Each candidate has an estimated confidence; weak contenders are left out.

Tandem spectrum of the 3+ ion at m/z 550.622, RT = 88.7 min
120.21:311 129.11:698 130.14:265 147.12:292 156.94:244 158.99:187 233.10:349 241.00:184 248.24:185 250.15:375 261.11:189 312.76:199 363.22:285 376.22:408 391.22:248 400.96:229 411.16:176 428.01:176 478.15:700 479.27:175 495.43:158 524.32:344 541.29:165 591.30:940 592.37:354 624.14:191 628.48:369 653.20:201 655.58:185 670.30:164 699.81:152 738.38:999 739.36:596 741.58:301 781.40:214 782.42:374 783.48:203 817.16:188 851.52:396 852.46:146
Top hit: QNKGIEELFLDLCK (very high)
Modified residues: none
Elemental formula: C73H120N18O23S
Calculated monoisotopic mass: 1648.8494 Da
Share of listed intensity explained: 63%
Bonds covered: 9 of 13
Measured neutral mass: 1648.844 Da
Order taken from the database: Q1-I5
Fragment ions:
- 147.12: y1
- 250.15: y2
- 363.22: y3
- 478.15: y4
- 591.30: y5
- 738.38: y6
- 851.52: y7
- 541.29: b5
- 670.30: b6
- 129.11: y1-H2O
- 233.10: y2-NH3
- 411.16: b4-NH3
- 524.32: b5-NH3
- 781.40: b7-H2O
- 391.22: b7-H2O++
- 120.21: Imm-F
- 479.27: y4 13C
- 592.37: y5 13C
- 739.36: y6 13C
- 852.46: y7 13C

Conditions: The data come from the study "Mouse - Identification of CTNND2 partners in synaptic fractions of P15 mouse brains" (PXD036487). Sampled organism(s): Mus musculus. Sample details: strain: Swiss; material: brain synaptic membrane fraction; time: postnatal day 15. The protease used was trypsin. Instrument and fragmentation method: Orbitrap Fusion, HCD. Fragment tolerance: 0.5 m/z.